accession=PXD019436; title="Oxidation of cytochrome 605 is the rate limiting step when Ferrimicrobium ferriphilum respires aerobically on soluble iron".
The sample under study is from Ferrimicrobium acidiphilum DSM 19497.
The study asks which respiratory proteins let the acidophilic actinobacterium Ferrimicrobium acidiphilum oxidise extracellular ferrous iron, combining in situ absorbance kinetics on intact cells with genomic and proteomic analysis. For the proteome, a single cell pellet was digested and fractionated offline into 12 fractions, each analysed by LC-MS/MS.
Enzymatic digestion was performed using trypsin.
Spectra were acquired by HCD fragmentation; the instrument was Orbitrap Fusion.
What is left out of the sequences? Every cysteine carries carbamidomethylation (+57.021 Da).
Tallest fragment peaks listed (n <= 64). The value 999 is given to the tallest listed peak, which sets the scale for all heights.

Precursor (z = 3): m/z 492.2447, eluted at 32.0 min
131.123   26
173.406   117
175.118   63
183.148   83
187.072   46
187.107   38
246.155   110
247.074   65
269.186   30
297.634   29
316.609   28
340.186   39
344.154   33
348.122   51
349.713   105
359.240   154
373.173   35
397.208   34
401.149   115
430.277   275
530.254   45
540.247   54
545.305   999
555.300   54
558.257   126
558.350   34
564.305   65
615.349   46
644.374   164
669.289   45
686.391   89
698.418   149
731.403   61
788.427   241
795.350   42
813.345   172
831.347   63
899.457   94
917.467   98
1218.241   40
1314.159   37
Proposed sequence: MDTPIEGSVDAIAR
ID confidence: confident, 99%
PTMs: none
Formula: C61H103N17O23S
Precursor mass error: -0.7 ppm
Matched intensity: 75%
Backbone bonds with an ion: 11 of 13
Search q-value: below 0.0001
Protein match: Putative hydrolase YutF (yutF, A0A0D8FXI2)
Species: Ferrimicrobium acidiphilum
Neutral mass: 1473.712 Da
Residues whose order the peaks leave open: M1-D2, P4-I5
Annotated peaks:
m/z 175.118: y1
m/z 187.072: internal EG
m/z 187.107: internal SV
m/z 246.155: y2
m/z 247.074: b2
m/z 340.186: internal PIE
m/z 348.122: b3
m/z 359.240: y3
m/z 373.173: internal EGSV
m/z 397.208: internal PIEG
m/z 430.277: y4
m/z 540.247: b5-H2O
m/z 545.305: y5
m/z 555.300: y11-H2O++
m/z 558.257: b5
m/z 564.305: y11++
m/z 644.374: y6
m/z 669.289: b6-H2O
m/z 731.403: y7
m/z 788.427: y8
m/z 813.345: b8-H2O
m/z 831.347: b8
m/z 899.457: y9-H2O
m/z 917.467: y9